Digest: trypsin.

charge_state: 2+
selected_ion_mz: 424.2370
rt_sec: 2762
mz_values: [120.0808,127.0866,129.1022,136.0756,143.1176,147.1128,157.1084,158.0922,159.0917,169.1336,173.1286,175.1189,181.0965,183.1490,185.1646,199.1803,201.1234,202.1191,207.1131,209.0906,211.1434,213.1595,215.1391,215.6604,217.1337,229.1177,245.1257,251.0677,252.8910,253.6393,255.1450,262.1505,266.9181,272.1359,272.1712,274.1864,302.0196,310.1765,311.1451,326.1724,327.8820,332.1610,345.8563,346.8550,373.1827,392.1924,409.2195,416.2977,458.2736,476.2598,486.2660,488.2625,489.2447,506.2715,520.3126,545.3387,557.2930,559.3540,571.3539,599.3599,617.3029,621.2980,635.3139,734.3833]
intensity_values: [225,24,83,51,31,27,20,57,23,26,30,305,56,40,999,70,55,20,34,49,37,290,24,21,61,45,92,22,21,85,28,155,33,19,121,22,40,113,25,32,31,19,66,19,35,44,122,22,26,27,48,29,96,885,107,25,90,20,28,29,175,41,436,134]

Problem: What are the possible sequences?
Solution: {"LVEPFSR": 0.99}

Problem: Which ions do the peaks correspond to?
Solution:
* 175.1189 = y1
* 262.1505 = y2
* 409.2195 = y3
* 506.2715 = y4
* 253.6393 = y4 2+
* 635.3139 = y5
* 734.3833 = y6
* 213.1595 = b2
* 157.1084 = y1-H2O
* 158.0922 = y1-NH3
* 245.1257 = y2-NH3
* 392.1924 = y3-NH3
* 488.2625 = y4-H2O
* 489.2447 = y4-NH3
* 617.3029 = y5-H2O
* 185.1646 = a2
* 201.1234 = internal-VE-CO
* 229.1177 = internal-VE
* 326.1724 = internal-VEP
* 332.1610 = internal-PFS
* 120.0808 = imm F

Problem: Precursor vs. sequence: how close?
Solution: -0.6 ppm, based on a calculated m/z of 424.2373.

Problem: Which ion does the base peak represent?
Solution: The annotation at m/z 185.1646 is a2, which stands for the first 2 residues (LV), charge 1+, minus CO.

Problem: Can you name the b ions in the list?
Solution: b2.